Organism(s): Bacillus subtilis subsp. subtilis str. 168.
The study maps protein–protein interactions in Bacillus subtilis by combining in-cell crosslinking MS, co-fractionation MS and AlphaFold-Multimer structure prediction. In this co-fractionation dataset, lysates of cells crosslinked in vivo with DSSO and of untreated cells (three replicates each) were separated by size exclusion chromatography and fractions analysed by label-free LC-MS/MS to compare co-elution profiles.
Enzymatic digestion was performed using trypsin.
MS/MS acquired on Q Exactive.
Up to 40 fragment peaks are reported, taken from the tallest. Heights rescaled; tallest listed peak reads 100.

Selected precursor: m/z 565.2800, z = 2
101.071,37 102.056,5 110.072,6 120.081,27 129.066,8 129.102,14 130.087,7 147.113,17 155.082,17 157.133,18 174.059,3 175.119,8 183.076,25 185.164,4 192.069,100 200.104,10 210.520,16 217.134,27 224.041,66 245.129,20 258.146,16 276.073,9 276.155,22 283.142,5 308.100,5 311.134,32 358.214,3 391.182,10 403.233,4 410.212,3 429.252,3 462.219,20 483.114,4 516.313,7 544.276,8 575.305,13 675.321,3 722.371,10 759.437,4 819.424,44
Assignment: (-17.03)-QAQPFLADEK [0.99]
Chemical formula: C51H76N12O17 | Error: +0.3 ppm | Explained intensity: 60% | Cleavages seen: 8 of 9 | Protein match: Bifunctional protein GlmU (glmU, P14192) | Observed mass: 1128.545 Da | Order taken from the database: Q1-A2
Interpreted peaks: {"147.113": "y1", "276.155": "y2", "391.182": "y3", "462.219": "y4", "575.305": "y5", "722.371": "y6", "819.424": "y7", "410.212": "y7(2+)", "183.076": "b2", "311.134": "b3", "129.102": "y1-H2O", "130.087": "y1-NH3", "258.146": "y2-H2O", "155.082": "a2", "283.142": "a3", "200.104": "internal-AQ", "217.134": "internal-PF-CO", "245.129": "internal-PF", "358.214": "internal-PFL", "429.252": "internal-PFLA", "544.276": "internal-PFLAD", "101.071": "imm(Q)", "102.056": "imm(E)", "120.081": "imm(F)"}